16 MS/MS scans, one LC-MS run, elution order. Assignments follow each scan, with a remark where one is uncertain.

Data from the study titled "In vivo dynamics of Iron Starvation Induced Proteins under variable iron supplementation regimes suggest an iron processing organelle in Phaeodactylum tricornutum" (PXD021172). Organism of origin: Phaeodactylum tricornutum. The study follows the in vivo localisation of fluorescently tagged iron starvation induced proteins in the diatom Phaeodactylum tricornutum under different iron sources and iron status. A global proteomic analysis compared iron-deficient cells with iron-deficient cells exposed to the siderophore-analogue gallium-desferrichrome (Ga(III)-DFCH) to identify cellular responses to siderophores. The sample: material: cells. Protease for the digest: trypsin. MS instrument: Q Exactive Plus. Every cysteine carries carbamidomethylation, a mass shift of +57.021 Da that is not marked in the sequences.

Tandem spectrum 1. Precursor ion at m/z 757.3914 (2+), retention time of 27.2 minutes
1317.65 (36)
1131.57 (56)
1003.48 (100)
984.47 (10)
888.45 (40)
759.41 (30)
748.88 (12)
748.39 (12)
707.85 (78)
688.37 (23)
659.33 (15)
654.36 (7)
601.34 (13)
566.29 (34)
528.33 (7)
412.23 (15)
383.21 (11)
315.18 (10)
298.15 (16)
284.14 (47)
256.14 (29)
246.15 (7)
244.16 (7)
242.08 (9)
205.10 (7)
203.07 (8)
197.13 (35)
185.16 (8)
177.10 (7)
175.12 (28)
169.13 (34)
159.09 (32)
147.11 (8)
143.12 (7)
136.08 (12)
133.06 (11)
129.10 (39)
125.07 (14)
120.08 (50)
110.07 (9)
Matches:
1. VPWKDEASGNAIAR, secure, 99%
Monoisotopic mass: 1512.7685 Da
Mass error: -0.2 ppm
Species: Phaeodactylum tricornutum
Matched peaks:
175.12  y1+
246.15  y2+
601.34  y6+
688.37  y7+
759.41  y8+
888.45  y9+
1003.48  y10+
1131.57  y11+
566.29  y11++
1317.65  y12+
659.33  y12++
707.85  y13++
197.13  b2+
383.21  b3+
169.13  a2+
748.88  parent-NH3++
256.14  internal PW-CO
284.14  internal PW
315.18  internal WK
412.23  internal PWK
159.09  W immonium

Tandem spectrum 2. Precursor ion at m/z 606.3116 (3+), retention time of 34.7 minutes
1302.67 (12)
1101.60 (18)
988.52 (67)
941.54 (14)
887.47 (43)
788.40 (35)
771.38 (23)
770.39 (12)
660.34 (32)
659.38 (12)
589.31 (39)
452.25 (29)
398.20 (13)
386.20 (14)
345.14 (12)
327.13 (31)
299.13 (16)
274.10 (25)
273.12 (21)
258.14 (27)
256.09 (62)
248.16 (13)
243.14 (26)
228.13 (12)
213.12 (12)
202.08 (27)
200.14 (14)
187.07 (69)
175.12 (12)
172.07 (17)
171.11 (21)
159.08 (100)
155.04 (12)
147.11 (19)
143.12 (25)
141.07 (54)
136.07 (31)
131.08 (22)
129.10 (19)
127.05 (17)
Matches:
1. GESAVASNLTVQAHGFTK, secure, 99%
Monoisotopic mass: 1815.9115 Da
Mass error: +0.8 ppm
Species: Phaeodactylum tricornutum
Matched peaks:
147.11  y1+
248.16  y2+
452.25  y4+
589.31  y5+
660.34  y6+
788.40  y7+
887.47  y8+
988.52  y9+
1101.60  y10+
1302.67  y12+
187.07  b2+
274.10  b3+
345.14  b4+
129.10  y1-H2O+
770.39  y7-H2O+
771.38  y7-NH3+
256.09  b3-H2O+
327.13  b4-H2O+
159.08  a2+
143.12  internal AV-CO
171.11  internal AV
200.14  internal NL-CO
202.08  internal SN
228.13  internal NL
258.14  internal SAV
273.12  internal ASN
386.20  internal ASNL

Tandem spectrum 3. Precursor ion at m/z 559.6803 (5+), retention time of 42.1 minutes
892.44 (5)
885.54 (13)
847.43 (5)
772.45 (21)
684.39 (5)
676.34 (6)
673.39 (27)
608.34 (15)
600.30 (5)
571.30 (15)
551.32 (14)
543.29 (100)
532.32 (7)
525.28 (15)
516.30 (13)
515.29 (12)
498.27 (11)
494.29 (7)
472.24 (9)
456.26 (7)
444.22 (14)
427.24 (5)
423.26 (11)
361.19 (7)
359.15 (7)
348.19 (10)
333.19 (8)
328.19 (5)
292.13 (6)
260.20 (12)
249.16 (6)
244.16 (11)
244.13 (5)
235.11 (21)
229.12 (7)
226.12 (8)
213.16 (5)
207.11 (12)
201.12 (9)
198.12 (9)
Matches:
1. DKDLVIQYSVKHEQDLDCGGAYIK, secure, 99%
Monoisotopic mass: 2793.3643 Da
Mass error: +0.3 ppm
Species: Phaeodactylum tricornutum
Matched peaks:
260.20  y2+
423.26  y3+
494.29  y4+
551.32  y5+
608.34  y6+
244.13  b2+
359.15  b3+
472.24  b4+
571.30  b5+
684.39  b6+
600.30  b15+++
676.34  b17+++
226.12  b2-H2O+
292.13  internal GAY
328.19  internal DLV
Looks chimeric with: YAIVGLGTTPK [z=2] - b2+ 235.11, y2+ 244.16, b3+ 348.19, y7+ 673.39, y8+ 772.45, y9+ 885.54

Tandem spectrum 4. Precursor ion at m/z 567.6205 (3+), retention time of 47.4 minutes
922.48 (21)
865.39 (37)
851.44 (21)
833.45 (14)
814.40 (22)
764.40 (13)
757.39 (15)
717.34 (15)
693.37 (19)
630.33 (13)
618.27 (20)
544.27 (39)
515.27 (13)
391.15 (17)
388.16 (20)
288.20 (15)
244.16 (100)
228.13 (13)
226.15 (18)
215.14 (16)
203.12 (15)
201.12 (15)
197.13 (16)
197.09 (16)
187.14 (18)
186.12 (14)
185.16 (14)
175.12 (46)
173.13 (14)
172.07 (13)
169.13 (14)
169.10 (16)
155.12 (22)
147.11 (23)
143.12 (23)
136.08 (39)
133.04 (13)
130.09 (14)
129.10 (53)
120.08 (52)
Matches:
1. VMCLNVAVGNVGQDPK, secure, 99%
Monoisotopic mass: 1699.8386 Da
Mass error: +0.7 ppm
Species: Phaeodactylum tricornutum
Matched peaks:
147.11  y1+
244.16  y2+
544.27  y5+
757.39  y7+
814.40  y8+
391.15  b3+
618.27  b5+
717.34  b6+
129.10  y1-H2O+
130.09  y1-NH3+
226.15  y2-H2O+
203.12  a2+
228.13  internal AVG
388.16  internal CLN
133.04  C(cam) immonium

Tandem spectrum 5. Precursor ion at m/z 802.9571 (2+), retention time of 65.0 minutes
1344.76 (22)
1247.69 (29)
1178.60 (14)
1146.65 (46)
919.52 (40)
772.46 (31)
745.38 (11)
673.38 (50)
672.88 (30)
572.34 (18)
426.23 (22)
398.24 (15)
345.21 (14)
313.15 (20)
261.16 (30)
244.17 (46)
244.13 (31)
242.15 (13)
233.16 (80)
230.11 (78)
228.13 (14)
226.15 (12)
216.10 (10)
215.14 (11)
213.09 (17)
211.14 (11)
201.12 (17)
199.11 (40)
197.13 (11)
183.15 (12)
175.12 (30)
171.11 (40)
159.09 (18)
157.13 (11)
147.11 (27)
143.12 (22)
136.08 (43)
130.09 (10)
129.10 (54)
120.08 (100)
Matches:
1. FIPTGGLFVTGGLTPK, secure, 99%
Monoisotopic mass: 1603.8974 Da
Mass error: +1.4 ppm
Matched peaks:
147.11  y1+
244.17  y2+
345.21  y3+
572.34  y6+
673.38  y7+
772.46  y8+
919.52  y9+
1146.65  y12+
1247.69  y13+
1344.76  y14+
672.88  y14++
261.16  b2+
129.10  y1-H2O+
130.09  y1-NH3+
226.15  y2-H2O+
233.16  a2+
143.12  internal GL-CO
171.11  internal GL
183.15  internal IP-CO
197.13  internal LT-H2O
199.11  internal PT
201.12  internal VT
211.14  internal IP
215.14  internal LT
216.10  internal TGG
228.13  internal GGL
313.15  internal PTGG
426.23  internal PTGGL
120.08  F immonium

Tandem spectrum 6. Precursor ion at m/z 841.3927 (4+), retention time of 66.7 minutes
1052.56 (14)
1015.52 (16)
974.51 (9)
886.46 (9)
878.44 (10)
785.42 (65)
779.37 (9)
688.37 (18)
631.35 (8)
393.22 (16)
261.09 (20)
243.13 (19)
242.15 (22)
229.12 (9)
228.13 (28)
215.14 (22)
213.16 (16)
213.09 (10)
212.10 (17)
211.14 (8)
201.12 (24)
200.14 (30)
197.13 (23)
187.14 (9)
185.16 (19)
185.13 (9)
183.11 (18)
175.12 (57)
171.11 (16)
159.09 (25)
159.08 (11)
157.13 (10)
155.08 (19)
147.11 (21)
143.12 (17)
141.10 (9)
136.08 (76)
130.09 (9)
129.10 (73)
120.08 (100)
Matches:
1. QVM(+15.99)ELYTEDGMDRPFFCVIETPGSGNVVR, uncertain, 50%
2. QVMELYTEDGM(+15.99)DRPFFCVIETPGSGNVVR, uncertain, 40%
The site of the modification is ambiguous.
Species: Phaeodactylum tricornutum
Matched peaks (top candidate):
175.12  y1+
631.35  y6+
688.37  y7+
785.42  y8+
393.22  y8++
886.46  y9+
1015.52  y10+
228.13  b2+
200.14  a2+
155.08  internal PG
185.16  internal VI-CO
213.16  internal VI
215.14  internal EL-CO
243.13  internal EL
120.08  F immonium
136.08  Y immonium

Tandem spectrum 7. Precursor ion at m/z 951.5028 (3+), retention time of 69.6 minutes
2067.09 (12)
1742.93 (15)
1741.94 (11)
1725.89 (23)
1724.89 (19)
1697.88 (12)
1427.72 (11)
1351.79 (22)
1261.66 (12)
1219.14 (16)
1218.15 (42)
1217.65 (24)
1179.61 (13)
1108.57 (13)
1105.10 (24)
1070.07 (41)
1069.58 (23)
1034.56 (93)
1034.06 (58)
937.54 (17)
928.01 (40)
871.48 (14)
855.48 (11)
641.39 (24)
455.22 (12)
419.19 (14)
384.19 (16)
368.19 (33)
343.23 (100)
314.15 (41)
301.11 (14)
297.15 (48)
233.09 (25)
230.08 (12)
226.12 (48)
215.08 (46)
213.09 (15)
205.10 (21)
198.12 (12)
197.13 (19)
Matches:
1. MTVSPQAAPDLPETIRIEFDQGLPVK, probable, 90%
Monoisotopic mass: 2851.4790 Da
Mass error: +2.7 ppm
Species: Phaeodactylum tricornutum
Matched peaks:
343.23  y3+
641.39  y6+
1741.94  y15+
871.48  y15++
928.01  y16++
2067.09  y18+
1034.06  y18++
1069.58  y19++
1105.10  y20++
1217.65  y22++
233.09  b2+
419.19  b4+
215.08  b2-H2O+
314.15  b3-H2O+
205.10  a2+
197.13  internal PV
198.12  internal PQ-CO
213.09  internal PD
226.12  internal PQ
297.15  internal PQA
301.11  internal DQG
368.19  internal PQAA
384.19  internal SPQA
1034.56  y18++ M+1
1070.07  y19++ M+1
1218.15  y22++ M+1
1742.93  y15+ M+1

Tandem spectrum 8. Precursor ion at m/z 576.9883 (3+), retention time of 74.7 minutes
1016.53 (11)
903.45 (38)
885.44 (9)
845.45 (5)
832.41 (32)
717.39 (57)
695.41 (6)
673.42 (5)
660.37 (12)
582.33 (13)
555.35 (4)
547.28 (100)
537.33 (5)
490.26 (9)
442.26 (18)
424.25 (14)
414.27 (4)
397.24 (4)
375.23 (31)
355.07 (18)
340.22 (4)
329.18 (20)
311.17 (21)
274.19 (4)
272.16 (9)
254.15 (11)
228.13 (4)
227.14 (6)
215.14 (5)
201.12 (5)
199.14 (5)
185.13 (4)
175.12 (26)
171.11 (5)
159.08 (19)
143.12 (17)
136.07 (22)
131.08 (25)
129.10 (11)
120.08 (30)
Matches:
1. SAIGIGTLLADGLGDTVR, secure, 99%
Monoisotopic mass: 1727.9418 Da
Mass error: +0.8 ppm
Matched peaks:
175.12  y1+
274.19  y2+
375.23  y3+
490.26  y4+
547.28  y5+
660.37  y6+
717.39  y7+
832.41  y8+
903.45  y9+
1016.53  y10+
159.08  b2+
272.16  b3+
329.18  b4+
442.26  b5+
885.44  y9-H2O+
254.15  b3-H2O+
311.17  b4-H2O+
424.25  b5-H2O+
582.33  b7-H2O+
695.41  b8-H2O+
131.08  a2+
414.27  a5+
143.12  internal IG-CO
171.11  internal IG
185.13  internal AI
201.12  internal TV
215.14  internal TL
228.13  internal GIG

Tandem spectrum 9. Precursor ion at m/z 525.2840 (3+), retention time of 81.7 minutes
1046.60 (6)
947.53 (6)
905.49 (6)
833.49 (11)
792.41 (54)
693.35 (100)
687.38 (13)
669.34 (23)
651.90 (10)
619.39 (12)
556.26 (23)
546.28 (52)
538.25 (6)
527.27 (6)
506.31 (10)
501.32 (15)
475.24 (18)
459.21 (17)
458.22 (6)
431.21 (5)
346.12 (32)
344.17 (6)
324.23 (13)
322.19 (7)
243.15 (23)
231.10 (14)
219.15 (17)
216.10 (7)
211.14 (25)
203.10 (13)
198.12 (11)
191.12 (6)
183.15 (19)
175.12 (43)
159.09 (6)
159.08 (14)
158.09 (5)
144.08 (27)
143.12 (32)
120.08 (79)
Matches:
1. TEDLPLIVFANWR, secure, 99%
Monoisotopic mass: 1572.8300 Da
Mass error: +0.1 ppm
Species: Phaeodactylum tricornutum
Matched peaks:
175.12  y1+
475.24  y3+
546.28  y4+
693.35  y5+
792.41  y6+
905.49  y7+
231.10  b2+
346.12  b3+
459.21  b4+
556.26  b5+
669.34  b6+
158.09  y1-NH3+
344.17  y2-NH3+
458.22  y3-NH3+
538.25  b5-H2O+
203.10  a2+
431.21  a4+
183.15  internal LP-CO
211.14  internal LP
324.23  internal LPL
120.08  F immonium
159.09  W immonium

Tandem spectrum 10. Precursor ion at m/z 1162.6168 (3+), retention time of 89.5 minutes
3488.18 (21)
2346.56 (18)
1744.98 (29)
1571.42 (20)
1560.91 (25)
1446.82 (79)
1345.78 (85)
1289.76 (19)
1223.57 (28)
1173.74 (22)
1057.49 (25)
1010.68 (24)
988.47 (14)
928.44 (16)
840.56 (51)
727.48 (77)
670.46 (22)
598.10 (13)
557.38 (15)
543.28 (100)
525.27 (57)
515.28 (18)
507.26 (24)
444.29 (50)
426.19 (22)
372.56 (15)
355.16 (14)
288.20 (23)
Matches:
1. APSSTVPGAGAIGSSSSGGAAAGGALTGDYGLLGLLGVIR, probable, 90%
Monoisotopic mass: 3484.8162 Da
Mass error: +3.6 ppm
Species: Phaeodactylum tricornutum
Matched peaks:
288.20  y2+
444.29  y4+
557.38  y5+
670.46  y6+
727.48  y7+
840.56  y8+
1010.68  y10+
1173.74  y11+
1345.78  y13+
1446.82  y14+
1744.98  y18+
543.28  b6+
426.19  b5-H2O+
525.27  b6-H2O+

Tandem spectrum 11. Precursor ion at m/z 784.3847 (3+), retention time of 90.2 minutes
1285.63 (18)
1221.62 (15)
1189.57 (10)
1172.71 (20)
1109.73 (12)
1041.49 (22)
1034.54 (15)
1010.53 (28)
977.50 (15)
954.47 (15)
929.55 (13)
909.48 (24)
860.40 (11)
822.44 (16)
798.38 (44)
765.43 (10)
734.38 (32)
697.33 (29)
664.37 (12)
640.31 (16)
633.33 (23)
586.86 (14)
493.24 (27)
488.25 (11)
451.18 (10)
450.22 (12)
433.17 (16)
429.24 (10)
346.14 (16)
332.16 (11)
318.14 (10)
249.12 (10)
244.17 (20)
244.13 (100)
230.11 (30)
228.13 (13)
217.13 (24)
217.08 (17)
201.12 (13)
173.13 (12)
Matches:
1. DTFSLGGLAGFPFSGVTGFGAM(+15.99)AK, probable, 90%
Monoisotopic mass: 2350.1304 Da
Mass error: +0.8 ppm
Species: Phaeodactylum tricornutum
Matched peaks:
493.24  y5+
640.31  y6+
697.33  y7+
798.38  y8+
954.47  y10+
1041.49  y11+
1285.63  y13+
217.08  b2+
451.18  b4+
201.12  y2-NH3+
429.24  y5-CH4SO+
633.33  y7-CH4SO+
734.38  y8-CH4SO+
977.50  y11-CH4SO+
1221.62  y13-CH4SO+
346.14  b3-H2O+
433.17  b4-H2O+
228.13  internal LGG
244.13  internal SGV
332.16  internal PFS
488.25  internal PFSGV

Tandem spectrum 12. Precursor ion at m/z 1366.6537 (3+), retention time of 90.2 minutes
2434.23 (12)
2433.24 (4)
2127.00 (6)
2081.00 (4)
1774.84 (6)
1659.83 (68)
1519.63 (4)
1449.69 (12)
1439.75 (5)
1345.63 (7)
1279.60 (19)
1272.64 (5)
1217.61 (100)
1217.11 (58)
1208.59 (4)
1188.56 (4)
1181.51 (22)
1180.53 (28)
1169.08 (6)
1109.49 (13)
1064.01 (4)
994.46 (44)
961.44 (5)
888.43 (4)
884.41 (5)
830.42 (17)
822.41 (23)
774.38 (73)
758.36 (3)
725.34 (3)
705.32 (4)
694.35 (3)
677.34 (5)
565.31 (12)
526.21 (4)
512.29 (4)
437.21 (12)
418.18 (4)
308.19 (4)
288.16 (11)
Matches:
1. TSVATNMAFEDELGAQPPLGFFDPLGLVADGDQEKFDR, probable, 90%
Monoisotopic mass: 4096.9364 Da
Mass error: +0.7 ppm
Matched peaks:
437.21  y3+
565.31  y4+
694.35  y5+
822.41  y6+
994.46  y8+
1109.49  y9+
1180.53  y10+
1279.60  y11+
1449.69  y13+
725.34  y13++
1659.83  y15+
830.42  y15++
1774.84  y16+
2433.24  y22+
1217.11  y22++
288.16  b3+
705.32  b7+
677.34  y5-NH3+
1208.59  y22-NH3++
1272.64  y23-NH3++
758.36  b8-H2O+
308.19  internal PPL
418.18  internal ATNM
512.29  internal PPLGF
1217.61  y22++ M+1
2434.23  y22+ M+1

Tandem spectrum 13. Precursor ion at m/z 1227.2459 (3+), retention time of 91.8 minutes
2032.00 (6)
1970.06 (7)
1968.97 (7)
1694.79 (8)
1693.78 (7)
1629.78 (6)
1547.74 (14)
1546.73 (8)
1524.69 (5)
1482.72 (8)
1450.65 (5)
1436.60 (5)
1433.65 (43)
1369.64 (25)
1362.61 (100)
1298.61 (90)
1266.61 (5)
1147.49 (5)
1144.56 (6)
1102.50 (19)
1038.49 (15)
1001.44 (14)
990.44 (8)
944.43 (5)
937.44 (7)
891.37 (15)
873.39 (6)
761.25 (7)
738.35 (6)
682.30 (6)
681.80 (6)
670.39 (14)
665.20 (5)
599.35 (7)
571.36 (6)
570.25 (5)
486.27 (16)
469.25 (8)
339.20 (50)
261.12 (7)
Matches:
1. GAM(+15.99)DNCIIVAATASDAAPLQFLAPYTGAAM(+15.99)GEFFR, probable, 90%
Monoisotopic mass: 3678.7157 Da
Mass error: +0.1 ppm
Matched peaks:
469.25  y3+
873.39  y7+
944.43  y8+
1001.44  y9+
1102.50  y10+
1362.61  y12+
681.80  y12++
1433.65  y13+
1546.73  y14+
1693.78  y15+
2032.00  y18+
665.20  b6+
891.37  b8+
990.44  b9+
738.35  y6-CH4SO+
1038.49  y10-CH4SO+
1298.61  y12-CH4SO+
1369.64  y13-CH4SO+
1482.72  y14-CH4SO+
761.25  b7-NH3+
339.20  internal PLQ
486.27  internal CIIV
599.35  internal PLQFL
670.39  internal PLQFLA
682.30  y12++ M+1
1547.74  y14+ M+1
1694.79  y15+ M+1

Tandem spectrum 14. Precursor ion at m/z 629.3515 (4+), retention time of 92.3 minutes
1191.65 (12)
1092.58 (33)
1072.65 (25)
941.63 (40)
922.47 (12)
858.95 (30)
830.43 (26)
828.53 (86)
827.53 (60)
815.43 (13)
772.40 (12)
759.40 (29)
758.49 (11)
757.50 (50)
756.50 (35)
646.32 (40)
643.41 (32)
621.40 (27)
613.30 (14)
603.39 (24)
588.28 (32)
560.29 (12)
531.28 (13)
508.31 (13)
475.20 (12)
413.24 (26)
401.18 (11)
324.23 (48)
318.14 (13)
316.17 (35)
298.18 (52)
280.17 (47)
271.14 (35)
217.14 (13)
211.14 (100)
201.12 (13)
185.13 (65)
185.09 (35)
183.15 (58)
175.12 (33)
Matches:
1. AAQM(+15.99)GILALMVHEQLGVPIIPSLP, uncertain, 60%
Matched peaks:
413.24  y4+
271.14  b3+
475.20  b5+
588.28  b6+
772.40  b8+
211.14  y2-H2O+
298.18  y3-H2O+
508.31  y5-H2O+
621.40  y6-H2O+
1191.65  b23-NH3++
560.29  a6+
Looks chimeric with: LAMLAILELLR [z=2] - y1+ 175.12, b2+ 185.13, b3+ 316.17, y5+ 643.41, y6+ 756.50, y7+ 827.53

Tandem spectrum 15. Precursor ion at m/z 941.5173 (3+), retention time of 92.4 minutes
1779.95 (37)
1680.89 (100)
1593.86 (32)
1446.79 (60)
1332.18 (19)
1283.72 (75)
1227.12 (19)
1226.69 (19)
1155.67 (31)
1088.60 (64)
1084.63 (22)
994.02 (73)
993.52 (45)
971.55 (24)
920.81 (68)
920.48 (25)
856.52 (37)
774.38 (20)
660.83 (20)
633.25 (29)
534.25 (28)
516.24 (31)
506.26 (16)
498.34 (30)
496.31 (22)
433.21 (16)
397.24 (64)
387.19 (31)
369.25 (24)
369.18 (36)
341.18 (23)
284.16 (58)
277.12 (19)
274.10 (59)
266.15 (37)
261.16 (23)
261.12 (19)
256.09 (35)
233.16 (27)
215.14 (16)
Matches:
1. GDTIFIPSVLVSFYGAALDEKTPLLR, secure, 99%
Monoisotopic mass: 2821.5266 Da
Mass error: +1.2 ppm
Species: Phaeodactylum tricornutum
Matched peaks:
498.34  y4+
856.52  y7+
971.55  y8+
1084.63  y9+
1155.67  y10+
1283.72  y12+
1446.79  y13+
1593.86  y14+
1680.89  y15+
1779.95  y16+
1088.60  y20++
274.10  b3+
387.19  b4+
534.25  b5+
256.09  b3-H2O+
369.18  b4-H2O+
516.24  b5-H2O+
506.26  a5+
215.14  internal TI
233.16  internal IF-CO
261.16  internal IF
266.15  internal PSV-H2O
284.16  internal PSV
397.24  internal IPSV
496.31  internal PSVLV

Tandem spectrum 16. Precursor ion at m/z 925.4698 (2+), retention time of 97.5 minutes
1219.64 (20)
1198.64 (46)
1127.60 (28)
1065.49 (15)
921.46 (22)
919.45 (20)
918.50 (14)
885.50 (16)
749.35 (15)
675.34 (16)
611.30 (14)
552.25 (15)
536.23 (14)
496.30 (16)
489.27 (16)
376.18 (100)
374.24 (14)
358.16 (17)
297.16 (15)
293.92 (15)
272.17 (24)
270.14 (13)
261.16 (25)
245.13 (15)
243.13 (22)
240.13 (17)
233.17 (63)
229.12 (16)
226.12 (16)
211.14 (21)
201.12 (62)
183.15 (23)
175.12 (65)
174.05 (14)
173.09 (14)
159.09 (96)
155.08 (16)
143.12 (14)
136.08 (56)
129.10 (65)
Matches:
1. IFDIEEAIGLMEDLNK, probable, 90%
Monoisotopic mass: 1848.9179 Da
Mass error: +3.9 ppm
Species: Phaeodactylum tricornutum
Matched peaks:
374.24  y3+
749.35  y6+
919.45  y8+
261.16  b2+
376.18  b3+
489.27  b4+
129.10  y1-H2O+
233.17  a2+
358.16  internal DIE